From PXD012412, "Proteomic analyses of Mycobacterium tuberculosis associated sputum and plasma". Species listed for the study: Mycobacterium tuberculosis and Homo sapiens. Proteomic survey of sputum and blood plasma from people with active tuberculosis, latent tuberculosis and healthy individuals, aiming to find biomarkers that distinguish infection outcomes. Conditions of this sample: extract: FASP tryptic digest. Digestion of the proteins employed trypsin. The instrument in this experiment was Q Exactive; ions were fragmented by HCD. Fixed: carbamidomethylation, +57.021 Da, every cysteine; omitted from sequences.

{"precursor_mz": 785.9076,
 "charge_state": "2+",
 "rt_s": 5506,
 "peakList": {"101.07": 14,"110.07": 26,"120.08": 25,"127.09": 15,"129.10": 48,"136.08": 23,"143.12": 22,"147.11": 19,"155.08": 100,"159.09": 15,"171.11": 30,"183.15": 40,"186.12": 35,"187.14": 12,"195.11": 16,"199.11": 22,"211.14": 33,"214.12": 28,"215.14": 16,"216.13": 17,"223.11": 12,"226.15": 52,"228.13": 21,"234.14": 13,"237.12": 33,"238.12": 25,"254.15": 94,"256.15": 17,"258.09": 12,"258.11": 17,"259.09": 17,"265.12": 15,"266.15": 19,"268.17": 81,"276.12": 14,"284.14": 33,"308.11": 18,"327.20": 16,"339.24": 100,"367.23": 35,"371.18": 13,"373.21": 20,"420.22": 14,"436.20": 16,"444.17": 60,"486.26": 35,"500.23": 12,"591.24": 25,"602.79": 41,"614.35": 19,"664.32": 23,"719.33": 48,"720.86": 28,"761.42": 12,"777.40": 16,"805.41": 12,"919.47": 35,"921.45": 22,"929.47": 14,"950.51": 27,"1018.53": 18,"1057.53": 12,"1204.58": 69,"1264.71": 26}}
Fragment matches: [(339.24, "a4"), (254.15, "internal-PGV"), (268.17, "b3"), (1204.58, "y9"), (444.17, "internal-PWC"), (719.33, "internal-PWCFK"), (602.79, "y9++"), (183.15, "a2"), (367.23, "b4"), (486.26, "y4"), (211.14, "b2"), (720.86, "y12-NH3++"), (591.24, "internal-PWCF"), (120.08, "immonium F"), (921.45, "y7"), (614.35, "y5"), (258.11, "y2-H2O"), (259.09, "y2-NH3"), (436.20, "internal-CFK"), (777.40, "precursor-NH3++"), (159.09, "immonium W"), (276.12, "y2"), (101.07, "immonium Q"), (761.42, "y6")]
Sequences that fit: {"IPGVPWCFKPLQE": "99%"}
PTMs: only the fixed ones; Error: -0.5 ppm; Intensity explained: 48%; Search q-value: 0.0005; Source protein: Trefoil factor 3 (TFF3, Q07654); Location: 63-75; Observed mass: 1569.801 Da